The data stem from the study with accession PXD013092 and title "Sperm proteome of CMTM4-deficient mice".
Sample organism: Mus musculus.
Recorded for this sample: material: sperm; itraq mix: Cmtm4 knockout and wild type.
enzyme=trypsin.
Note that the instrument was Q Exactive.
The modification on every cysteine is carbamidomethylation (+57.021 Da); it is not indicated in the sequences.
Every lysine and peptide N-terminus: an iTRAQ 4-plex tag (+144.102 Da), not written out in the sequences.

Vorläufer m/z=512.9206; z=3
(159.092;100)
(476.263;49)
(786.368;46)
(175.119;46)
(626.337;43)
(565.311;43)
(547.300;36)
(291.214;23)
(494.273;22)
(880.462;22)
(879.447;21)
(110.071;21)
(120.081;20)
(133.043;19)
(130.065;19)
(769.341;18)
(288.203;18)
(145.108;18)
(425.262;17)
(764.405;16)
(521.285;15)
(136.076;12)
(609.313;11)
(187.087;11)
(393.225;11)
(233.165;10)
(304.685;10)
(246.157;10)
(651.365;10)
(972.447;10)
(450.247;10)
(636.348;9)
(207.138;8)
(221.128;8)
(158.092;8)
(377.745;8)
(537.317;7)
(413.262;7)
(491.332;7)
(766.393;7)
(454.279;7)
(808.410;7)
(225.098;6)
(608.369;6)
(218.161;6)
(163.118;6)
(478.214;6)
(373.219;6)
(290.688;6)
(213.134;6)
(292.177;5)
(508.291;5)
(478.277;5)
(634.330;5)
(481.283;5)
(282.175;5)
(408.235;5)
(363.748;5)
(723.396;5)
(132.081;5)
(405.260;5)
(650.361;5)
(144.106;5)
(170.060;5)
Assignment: TFTAWCNSHLR (very strong, 99%)
Chemical formula: C65[13C]3H101N20[15N]O18S | Precursor error: -1.7 ppm | Matched intensity: 64% | Bond coverage: 9 of 10 | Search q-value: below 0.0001 | Residues whose order the peaks leave open: N7-S8
Marked peaks: immonium H (110.071), immonium F (120.081), immonium C(cam) (133.043), intact tag (145.108), y1-NH3+ (158.092), immonium W (159.092), y1+ (175.119), y3++ (213.134), a1+ (218.161), internal SH (225.098), b1+ (246.157), y2+ (288.203), b2+ (393.225), y3-NH3+ (408.235), y3+ (425.262), b3-H2O+ (476.263), y7-NH3++ (478.214), b3+ (494.273), a4+ (537.317), b4-H2O+ (547.300), b4+ (565.311), y5-NH3+ (609.313), y5+ (626.337), y6-NH3+ (769.341), y6+ (786.368), y7+ (972.447)